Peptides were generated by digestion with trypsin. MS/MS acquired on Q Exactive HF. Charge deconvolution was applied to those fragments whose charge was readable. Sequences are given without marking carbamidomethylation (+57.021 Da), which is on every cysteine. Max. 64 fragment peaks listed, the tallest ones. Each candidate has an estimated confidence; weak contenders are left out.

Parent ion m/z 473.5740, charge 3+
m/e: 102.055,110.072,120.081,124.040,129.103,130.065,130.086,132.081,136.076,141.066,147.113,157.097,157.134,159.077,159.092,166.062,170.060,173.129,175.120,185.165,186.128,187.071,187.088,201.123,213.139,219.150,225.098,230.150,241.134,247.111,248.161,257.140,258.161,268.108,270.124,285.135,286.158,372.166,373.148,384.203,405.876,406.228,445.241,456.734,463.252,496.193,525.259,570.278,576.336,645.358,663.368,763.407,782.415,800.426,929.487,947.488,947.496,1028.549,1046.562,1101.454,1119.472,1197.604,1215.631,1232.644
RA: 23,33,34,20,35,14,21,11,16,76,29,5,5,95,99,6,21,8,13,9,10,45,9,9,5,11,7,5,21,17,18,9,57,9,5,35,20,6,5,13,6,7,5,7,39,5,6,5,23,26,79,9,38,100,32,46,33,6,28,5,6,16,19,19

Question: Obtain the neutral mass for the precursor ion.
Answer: Evaluating 3 × (m/z − 1.00728) gives 1417.700 Da.

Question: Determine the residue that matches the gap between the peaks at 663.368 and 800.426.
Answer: Here the gap is 137.058, a match for histidine (H) with its residue mass of 137.059.

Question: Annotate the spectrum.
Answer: 102.055 immonium E, 110.072 immonium H, 120.081 immonium F, 129.103 y1-H2O, 130.086 y1-NH3, 147.113 y1, 159.077 a2, 159.092 immonium W, 173.129 internal-SI-CO, 187.071 b2, 201.123 internal-SI, 225.098 internal-HS, 230.150 y2-H2O, 248.161 y2, 257.140 internal-FH-CO, 258.161 internal-WV-CO, 285.135 internal-FH, 286.158 internal-WV, 372.166 internal-FHS, 373.148 b3, 384.203 internal-VFH, 406.228 y4, 445.241 y5-H2O, 463.252 y5, 576.336 y6, 645.358 y7-H2O, 663.368 y7, 782.415 y8-H2O, 800.426 y8, 929.487 y9-H2O, 947.496 y9, 1028.549 y10-H2O, 1046.562 y10, 1232.644 y11

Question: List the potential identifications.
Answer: GEWVFHSIGGTTK
P(correct): 0.99

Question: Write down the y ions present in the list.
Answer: y1, y2, y4, y5, y6, y7, y8, y9, y10 and y11.

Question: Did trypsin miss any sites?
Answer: Zero missed sites.

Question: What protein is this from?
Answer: Biotin carboxylase (SMACR_09567, A0A8S8ZG96), residues 1483 to 1495.